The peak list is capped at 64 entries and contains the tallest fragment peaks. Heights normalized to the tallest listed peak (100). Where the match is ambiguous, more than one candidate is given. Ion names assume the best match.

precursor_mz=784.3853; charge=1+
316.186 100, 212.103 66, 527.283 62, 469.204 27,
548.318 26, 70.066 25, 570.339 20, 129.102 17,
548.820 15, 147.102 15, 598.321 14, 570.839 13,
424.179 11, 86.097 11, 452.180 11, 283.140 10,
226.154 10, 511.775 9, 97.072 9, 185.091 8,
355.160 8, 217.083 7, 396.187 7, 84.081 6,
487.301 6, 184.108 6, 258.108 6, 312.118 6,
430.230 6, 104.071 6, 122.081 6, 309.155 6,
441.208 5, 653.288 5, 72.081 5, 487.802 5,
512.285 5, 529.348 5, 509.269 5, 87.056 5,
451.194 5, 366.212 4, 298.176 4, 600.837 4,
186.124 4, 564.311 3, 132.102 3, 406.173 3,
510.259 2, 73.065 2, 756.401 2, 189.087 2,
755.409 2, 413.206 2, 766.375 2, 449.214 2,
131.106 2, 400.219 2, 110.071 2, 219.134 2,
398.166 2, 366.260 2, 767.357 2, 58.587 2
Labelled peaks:
  132.102 y1
  219.134 y2
  316.186 y3
  430.230 y4
  527.283 y5
  598.321 y6
  258.108 b3
  355.160 b4
  469.204 b5
  653.288 b7
  298.176 y3-H2O
  413.206 y4-NH3
  509.269 y5-H2O
  510.259 y5-NH3
  451.194 b5-H2O
  452.180 b5-NH3
  441.208 a5
  766.375 parent-H2O
  767.357 parent-NH3
  184.108 internal PN-CO
  185.091 internal PS
  212.103 internal PN
  283.140 internal APN
  309.155 internal PNP
  396.187 internal PNPS
  398.166 internal DAPN
  70.066 immonium P
  86.097 immonium L/I
  87.056 immonium N
Peptide: ADAPNPSL (very high)
Modified residues: none; Formula: C33H53N9O13; Theoretical neutral mass: 783.3763 Da; Error: +2.2 ppm; Share of listed intensity explained: 63%; Cleavages seen: 6 of 7; Protein: Histone chaperone ASF1B (ASF1B, Q9NVP2); Taxon: Homo sapiens; Observed mass: 783.378 Da; Residues the ladder does not order: A1-D2

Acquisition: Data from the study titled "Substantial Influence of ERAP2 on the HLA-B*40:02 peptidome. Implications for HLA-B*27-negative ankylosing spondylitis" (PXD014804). Sample from Homo sapiens. Conditions of this sample: strain: HMy2.C1R transfected with HLA-B*40:02; material: B lymphoblastoid cells; extract: HLA class I-bound peptides (W6/32 immunoaffinity, acid elution). Protease: none. The measurements used Q Exactive as the mass spectrometer and HCD for fragmentation.